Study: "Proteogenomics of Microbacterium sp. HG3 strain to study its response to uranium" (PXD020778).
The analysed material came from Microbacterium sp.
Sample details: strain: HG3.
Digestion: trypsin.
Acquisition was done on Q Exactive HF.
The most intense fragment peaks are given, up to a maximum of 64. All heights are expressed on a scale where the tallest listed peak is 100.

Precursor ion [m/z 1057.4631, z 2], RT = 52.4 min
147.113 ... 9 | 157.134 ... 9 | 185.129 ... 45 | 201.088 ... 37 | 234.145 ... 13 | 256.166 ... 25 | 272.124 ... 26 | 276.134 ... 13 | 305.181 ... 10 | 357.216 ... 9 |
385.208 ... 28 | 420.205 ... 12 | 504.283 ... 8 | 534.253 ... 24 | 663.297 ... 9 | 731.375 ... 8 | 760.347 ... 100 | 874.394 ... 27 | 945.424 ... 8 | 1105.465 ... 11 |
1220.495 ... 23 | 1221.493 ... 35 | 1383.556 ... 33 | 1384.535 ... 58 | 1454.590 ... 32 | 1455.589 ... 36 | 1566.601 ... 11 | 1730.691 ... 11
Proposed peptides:
1. LAAEFQAYDC[Carbamidomethyl]ANPENDASK, probability 99%
Modifications: carbamidomethylation on C10; Chemical formula: C89H132N24O34S; Calculated monoisotopic mass: 2112.9058 Da; Mass error: +2.7 ppm; Backbone bonds with an ion: 16 of 18; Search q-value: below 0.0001; Order not fixed by the main ion series: L1-A2, F5-Q6
Peak labels: y1 (147.113); a2 (157.134); b2 (185.129); int. AE (201.088); y2 (234.145); b3 (256.166); int. AAE (272.124); int. FQ (276.134); y3 (305.181); a4 (357.216); b4 (385.208); y4 (420.205); y5 (534.253); y6 (663.297); b7 (731.375); y7 (760.347); y8 (874.394); y9 (945.424); y10 (1105.465); y11 (1220.495); y12 (1383.556); y13 (1454.590); y13 13C (1455.589)